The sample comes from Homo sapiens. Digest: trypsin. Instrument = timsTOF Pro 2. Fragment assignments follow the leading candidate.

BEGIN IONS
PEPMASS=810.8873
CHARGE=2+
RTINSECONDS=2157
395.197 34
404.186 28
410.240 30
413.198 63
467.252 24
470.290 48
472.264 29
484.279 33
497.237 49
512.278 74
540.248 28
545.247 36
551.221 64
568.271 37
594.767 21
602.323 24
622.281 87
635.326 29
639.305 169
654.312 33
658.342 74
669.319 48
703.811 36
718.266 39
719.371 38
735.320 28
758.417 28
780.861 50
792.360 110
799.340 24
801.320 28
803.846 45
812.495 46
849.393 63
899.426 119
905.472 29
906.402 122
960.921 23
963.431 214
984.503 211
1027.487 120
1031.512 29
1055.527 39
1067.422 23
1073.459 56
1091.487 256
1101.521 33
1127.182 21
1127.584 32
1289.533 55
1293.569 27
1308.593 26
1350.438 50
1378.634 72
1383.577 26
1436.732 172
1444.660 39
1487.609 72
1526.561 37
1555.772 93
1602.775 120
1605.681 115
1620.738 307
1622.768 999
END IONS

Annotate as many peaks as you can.
* 404.186 = y(3) +NDR
* 551.221 = y(4) +M[Oxidation]
* 792.360 = y(7) +GLA
* 849.393 = y(8) +G
* 906.402 = y(9) +G
* 963.431 = y(10) +G
* 1091.487 = y(11) +Q
* 639.305 = y(13)^2 +SV
* 1378.634 = y(14) +T
* 658.342 = b(6)
* 899.426 = y(10)-64
* 1027.487 = y(11)-64
* 1073.459 = y(11)-18
* 413.198 = b(4)-18
* 512.278 = b(5)-18

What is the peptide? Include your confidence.
LETSVQGGGGLAM[Oxidation]NDR
Assignment confidence: 0.99